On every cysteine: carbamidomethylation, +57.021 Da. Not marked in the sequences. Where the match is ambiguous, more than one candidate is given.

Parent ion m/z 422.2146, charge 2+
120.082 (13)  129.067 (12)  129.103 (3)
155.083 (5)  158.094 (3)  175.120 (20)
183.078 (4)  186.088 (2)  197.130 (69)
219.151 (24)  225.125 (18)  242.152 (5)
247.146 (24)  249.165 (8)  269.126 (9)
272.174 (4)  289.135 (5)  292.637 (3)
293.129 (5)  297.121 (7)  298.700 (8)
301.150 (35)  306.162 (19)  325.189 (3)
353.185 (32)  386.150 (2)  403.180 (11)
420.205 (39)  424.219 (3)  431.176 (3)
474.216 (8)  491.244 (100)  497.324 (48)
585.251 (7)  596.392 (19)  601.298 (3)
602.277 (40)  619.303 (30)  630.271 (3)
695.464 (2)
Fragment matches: 158.094: y1-NH3; 175.120: y1; 186.088: AN internal; 197.130: a2; 225.125: b2; 242.152: IQ internal; 289.135: y2-NH3; 306.162: y2; 325.189: a3; 353.185: b3; 403.180: y3-NH3; 420.205: y3; 424.219: b4; 474.216: y4-NH3; 491.244: y4; 602.277: y5-NH3; 619.303: y5
Ranking:
  (pyro)-QIQANMR, probability 99%
Modifications: cyclisation to pyroglutamate on the N-terminus; Monoisotopic mass: 842.4069 Da; Bond coverage: 5 of 6; Species: Homo sapiens; Precursor neutral mass: 842.415 Da; Order taken from the database: Q1-I2

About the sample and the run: The sample analysed here came from Homo sapiens. Enzyme: trypsin. These are HCD spectra.